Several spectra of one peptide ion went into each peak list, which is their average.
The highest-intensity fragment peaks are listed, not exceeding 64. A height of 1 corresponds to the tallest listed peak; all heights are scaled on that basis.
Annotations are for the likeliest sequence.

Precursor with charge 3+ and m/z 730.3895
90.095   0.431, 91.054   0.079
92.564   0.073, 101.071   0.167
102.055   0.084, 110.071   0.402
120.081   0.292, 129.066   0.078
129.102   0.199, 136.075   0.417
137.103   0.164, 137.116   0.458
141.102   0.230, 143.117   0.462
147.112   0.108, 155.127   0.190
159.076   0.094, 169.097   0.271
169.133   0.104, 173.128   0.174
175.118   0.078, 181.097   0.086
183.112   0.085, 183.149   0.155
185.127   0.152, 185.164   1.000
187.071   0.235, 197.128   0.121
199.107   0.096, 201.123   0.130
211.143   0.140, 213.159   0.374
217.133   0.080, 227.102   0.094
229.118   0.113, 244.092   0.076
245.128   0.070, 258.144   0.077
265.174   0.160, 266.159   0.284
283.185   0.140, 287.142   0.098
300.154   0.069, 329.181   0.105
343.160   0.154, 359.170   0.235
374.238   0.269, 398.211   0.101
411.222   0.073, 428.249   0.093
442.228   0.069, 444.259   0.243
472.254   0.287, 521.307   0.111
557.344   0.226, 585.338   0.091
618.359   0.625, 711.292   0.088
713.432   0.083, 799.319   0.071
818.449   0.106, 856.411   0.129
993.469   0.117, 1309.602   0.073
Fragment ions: 185.164 a2, 137.116 y1-H2O, 110.071 imm. H, 213.159 b2, 266.159 y2-NH3, 155.127 y1, 101.071 imm. Q, 265.174 y2-H2O, 283.185 y2, 856.411 y7, 993.469 y8, 398.211 y3, 102.055 imm. E, 1309.602 y11, 300.154 int(IDA)
Leading candidate: IVGIDAVVLSTQHSEEIDQK(+8)
How sure: probable
PTMs: a heavy SILAC label on K20
Calculated monoisotopic mass: 2188.1467 Da
Residues whose order the peaks leave open: I1-V2, G3-L9, S10-Q12, S14-I17

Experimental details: Sample: Escherichia coli. The method of fragmentation was HCD.